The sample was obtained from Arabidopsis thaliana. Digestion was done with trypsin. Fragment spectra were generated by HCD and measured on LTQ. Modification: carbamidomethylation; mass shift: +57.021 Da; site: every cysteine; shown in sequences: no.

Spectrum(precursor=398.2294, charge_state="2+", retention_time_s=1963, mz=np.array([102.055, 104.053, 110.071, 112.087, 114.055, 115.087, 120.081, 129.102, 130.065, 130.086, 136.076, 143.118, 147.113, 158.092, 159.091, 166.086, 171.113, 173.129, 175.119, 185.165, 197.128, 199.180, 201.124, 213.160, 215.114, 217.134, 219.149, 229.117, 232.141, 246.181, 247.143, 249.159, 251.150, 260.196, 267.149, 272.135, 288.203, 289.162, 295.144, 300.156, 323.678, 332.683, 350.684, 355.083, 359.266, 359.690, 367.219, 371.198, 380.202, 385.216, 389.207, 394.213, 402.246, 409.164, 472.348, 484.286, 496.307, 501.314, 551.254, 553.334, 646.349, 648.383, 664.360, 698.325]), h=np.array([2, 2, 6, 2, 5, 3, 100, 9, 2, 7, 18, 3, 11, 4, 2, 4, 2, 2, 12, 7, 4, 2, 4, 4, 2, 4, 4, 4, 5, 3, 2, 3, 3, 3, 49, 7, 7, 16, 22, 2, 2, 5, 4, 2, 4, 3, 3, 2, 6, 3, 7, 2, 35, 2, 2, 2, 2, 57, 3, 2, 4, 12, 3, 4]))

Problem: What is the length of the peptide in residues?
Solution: It has 7 residues.

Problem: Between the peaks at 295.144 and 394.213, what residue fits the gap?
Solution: Measured gap 99.069 versus residue mass 99.068: a match to valine (V).

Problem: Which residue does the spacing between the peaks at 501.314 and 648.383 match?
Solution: Here the gap is 147.069, a match for phenylalanine (F) with its residue mass of 147.068.

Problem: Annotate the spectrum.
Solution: 175.119 [y1], 232.141 [y2], 289.162 [y3], 402.246 [y4], 501.314 [y5], 648.383 [y6], 295.144 [b2], 394.213 [b3], 158.092 [y1-17], 215.114 [y2-17], 272.135 [y3-17], 385.216 [y4-17], 484.286 [y5-17], 267.149 [a2], 143.118 [int IG-28], 171.113 [int IG], 185.165 [int VI-28], 213.160 [int VI], 219.149 [int FV-28], 247.143 [int FV], 112.087 [R-17 immonium], 120.081 [F immonium]

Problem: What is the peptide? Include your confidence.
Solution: FFVIGGR
Match confidence: 99%
Other candidates: -

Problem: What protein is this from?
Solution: Glyoxal oxidase-related protein (At5g19580, F4K172), residues 219 to 225; it is shared, with other genes numbering 3.